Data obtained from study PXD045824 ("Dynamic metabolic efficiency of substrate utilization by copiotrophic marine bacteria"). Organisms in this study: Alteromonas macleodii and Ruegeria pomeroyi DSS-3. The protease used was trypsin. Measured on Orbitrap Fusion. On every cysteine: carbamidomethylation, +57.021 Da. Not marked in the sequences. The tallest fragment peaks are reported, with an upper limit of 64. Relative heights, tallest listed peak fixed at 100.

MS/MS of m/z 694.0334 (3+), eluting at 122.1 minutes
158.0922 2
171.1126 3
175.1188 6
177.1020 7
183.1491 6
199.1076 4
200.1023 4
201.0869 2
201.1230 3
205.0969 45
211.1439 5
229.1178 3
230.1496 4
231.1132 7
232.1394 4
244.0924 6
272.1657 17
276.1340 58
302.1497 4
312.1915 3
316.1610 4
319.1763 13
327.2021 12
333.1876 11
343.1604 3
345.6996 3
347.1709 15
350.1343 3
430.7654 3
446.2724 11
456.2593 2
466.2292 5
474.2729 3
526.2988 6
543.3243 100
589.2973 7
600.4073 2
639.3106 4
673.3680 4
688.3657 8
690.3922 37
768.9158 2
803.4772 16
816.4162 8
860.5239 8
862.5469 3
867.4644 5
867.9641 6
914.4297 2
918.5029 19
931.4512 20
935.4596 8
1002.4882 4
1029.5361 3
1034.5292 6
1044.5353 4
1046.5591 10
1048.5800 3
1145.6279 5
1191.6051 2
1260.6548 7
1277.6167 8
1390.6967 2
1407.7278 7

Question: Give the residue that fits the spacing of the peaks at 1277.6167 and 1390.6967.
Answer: The gap comes to 113.0800. The residue that fits is leucine or isoleucine (L/I), residue mass 113.0841.

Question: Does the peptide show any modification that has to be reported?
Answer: No reportable modification.

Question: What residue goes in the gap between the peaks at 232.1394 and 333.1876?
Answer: The residue matching the gap of 101.0482 is threonine (T), residue mass 101.0477.

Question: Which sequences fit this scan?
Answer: FGAAPTKFDVQDLFPLTGR
Confidence: 99%

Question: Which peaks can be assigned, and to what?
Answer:
158.0922  y1-NH3
171.1126  PT-CO internal
175.1188  y1
177.1020  a2
183.1491  PL-CO internal
199.1076  PT internal
200.1023  GAA internal
201.1230  DL-CO internal
205.0969  b2
211.1439  PL internal
229.1178  DL internal
230.1496  TK internal
232.1394  y2
244.0924  QD internal
272.1657  y5(2+)
276.1340  b3
312.1915  PLT internal
316.1610  y3-NH3
319.1763  a4
327.2021  PTK internal
333.1876  y3
343.1604  DVQ internal
345.6996  y6(2+)
347.1709  b4
446.2724  y4
474.2729  PTKF internal
526.2988  y5-NH3
543.3243  y5
589.2973  PTKFD internal
639.3106  b12(2+)
673.3680  b7
688.3657  PTKFDV internal
690.3922  y6
803.4772  y7
867.4644  y15(2+)
867.9641  y15(2+) iso1
918.5029  y8
935.4596  b9
1029.5361  y9-NH3
1034.5292  b10
1046.5591  y9
1145.6279  y10
1260.6548  y11
1277.6167  b12
1390.6967  b13
1407.7278  y12

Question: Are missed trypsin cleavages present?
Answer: n = 1; after K7.